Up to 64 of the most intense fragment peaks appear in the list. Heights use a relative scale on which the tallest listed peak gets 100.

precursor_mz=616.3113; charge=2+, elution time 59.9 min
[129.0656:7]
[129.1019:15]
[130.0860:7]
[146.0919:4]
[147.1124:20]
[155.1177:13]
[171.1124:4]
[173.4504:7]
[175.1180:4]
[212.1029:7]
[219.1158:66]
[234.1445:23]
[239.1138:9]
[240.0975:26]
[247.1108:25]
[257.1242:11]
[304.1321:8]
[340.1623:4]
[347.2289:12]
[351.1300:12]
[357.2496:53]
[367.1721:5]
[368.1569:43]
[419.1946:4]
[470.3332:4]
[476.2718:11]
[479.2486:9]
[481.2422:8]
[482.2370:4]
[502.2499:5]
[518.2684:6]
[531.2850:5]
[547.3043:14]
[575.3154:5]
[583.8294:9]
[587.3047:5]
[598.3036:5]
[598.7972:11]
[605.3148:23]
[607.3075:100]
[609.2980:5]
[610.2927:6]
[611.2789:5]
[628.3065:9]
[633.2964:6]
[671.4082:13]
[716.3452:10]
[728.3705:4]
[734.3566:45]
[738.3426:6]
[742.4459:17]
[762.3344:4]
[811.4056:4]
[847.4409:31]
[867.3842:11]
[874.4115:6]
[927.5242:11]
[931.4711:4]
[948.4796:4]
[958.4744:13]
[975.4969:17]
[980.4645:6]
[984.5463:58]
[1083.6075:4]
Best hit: QQQLEEELSK
Probability correct: 0.99
Modified residues: none | Precursor mass error: -0.9 ppm | Bonds covered: 8 of 9 | Residues whose order the peaks leave open: none
Fragment matches:
* 147.1124 = y1
* 234.1445 = y2
* 347.2289 = y3
* 476.2718 = y4
* 605.3148 = y5
* 734.3566 = y6
* 847.4409 = y7
* 975.4969 = y8
* 257.1242 = b2
* 129.1019 = y1-18
* 130.0860 = y1-17
* 587.3047 = y5-18
* 716.3452 = y6-18
* 958.4744 = y8-17
* 479.2486 = y8-18^2
* 239.1138 = b2-18
* 240.0975 = b2-17
* 367.1721 = b3-18
* 368.1569 = b3-17
* 481.2422 = b4-17
* 609.2980 = b5-18
* 738.3426 = b6-18
* 867.3842 = b7-18
* 980.4645 = b8-18
* 607.3075 = p-18^2
Probably mixed in: M(+15.99)VGGQASNIPLK, charge 2, m/z 615.83; its peaks: b2 247.1108, b3 304.1321, y3 357.2496, y4 470.3332, y6 671.4082, y7 742.4459, b9 874.4115, y9 927.5242, y10 984.5463

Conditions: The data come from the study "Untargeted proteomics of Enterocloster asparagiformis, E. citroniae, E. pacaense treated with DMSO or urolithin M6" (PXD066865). Conditions of this sample: material: cell lysate; treatment: vehicle (DMSO); time: 4 h. The protein sample was treated with trypsin for digestion. The mass spectrometer was Orbitrap Fusion.